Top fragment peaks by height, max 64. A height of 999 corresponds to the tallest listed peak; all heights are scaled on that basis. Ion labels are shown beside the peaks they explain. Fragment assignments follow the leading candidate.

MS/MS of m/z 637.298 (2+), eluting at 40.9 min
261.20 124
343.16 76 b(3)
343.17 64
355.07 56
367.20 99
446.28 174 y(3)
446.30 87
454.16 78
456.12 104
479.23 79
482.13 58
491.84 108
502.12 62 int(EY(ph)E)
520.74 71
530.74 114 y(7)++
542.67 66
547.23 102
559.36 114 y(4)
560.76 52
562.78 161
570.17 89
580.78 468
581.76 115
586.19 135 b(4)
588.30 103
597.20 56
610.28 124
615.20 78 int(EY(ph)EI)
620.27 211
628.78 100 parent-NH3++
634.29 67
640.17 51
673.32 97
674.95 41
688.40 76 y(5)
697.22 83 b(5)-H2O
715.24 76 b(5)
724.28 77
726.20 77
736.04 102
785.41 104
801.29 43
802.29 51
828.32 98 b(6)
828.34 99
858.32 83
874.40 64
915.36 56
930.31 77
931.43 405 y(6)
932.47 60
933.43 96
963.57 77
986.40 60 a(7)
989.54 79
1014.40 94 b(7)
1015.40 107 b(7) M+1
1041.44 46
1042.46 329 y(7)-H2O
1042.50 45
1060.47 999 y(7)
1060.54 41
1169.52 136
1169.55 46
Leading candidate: NVEY(ph)EIWLK
Confidence: 0.99
Modifications: phosphorylation on Y4
Share of listed intensity explained: 43%
Cleavages seen: 6 of 8
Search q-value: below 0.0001
Protein: OTU domain-containing protein 4 (OTUD4, Q01804)
Protein positions: 258-266
Species: Homo sapiens
Observed mass: 1272.581 Da
Residues the ladder does not order: N1-V2, L8-K9

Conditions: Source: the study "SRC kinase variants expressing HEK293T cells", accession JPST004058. Sample: Homo sapiens. Experimental condition: strain: HEK293T; material: cell lysate; extract: TiO2 phosphopeptide enrichment. Proteins were cut into peptides with trypsin.